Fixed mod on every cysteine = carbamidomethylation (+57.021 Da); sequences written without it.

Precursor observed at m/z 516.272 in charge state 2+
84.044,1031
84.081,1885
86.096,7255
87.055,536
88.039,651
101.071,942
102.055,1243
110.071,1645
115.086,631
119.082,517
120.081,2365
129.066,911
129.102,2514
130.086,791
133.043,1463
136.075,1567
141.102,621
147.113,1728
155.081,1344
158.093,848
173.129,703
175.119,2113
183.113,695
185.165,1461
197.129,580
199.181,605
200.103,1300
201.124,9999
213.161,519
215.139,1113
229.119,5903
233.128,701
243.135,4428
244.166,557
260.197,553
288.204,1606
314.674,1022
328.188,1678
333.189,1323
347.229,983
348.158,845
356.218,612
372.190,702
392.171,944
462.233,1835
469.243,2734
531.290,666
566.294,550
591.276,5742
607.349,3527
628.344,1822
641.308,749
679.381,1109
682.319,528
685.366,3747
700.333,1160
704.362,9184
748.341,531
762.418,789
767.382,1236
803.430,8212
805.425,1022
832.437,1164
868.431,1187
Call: DIVLEEASR [very strong, 99%]
Formula: C43H74N12O17
Calculated mass: 1030.5295 Da
Explained intensity: 54%
Cleavages seen: 6 of 8
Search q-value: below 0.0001
Protein: Uncharacterized protein (TGME49_213300, S8GH61)
Organism: Toxoplasma gondii
Observed mass: 1030.529 Da
Order not fixed by the main ion series: D1-I2, A7-S8
What each peak is:
84.044 imm. E-H2O
86.096 imm. L/I
88.039 a1
102.055 imm. E
158.093 y1-NH3
175.119 y1
185.165 internal-IV-CO
201.124 a2
213.161 internal-IV
215.139 internal-LE-CO
229.119 b2
243.135 internal-LE
328.188 b3
333.189 y3
462.233 y4
591.276 y5
704.362 y6
803.430 y7

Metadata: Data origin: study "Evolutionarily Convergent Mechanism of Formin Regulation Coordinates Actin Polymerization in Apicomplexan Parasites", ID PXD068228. Sample: Toxoplasma gondii ME49. Digestion protease: trypsin. Data were collected on Orbitrap Eclipse.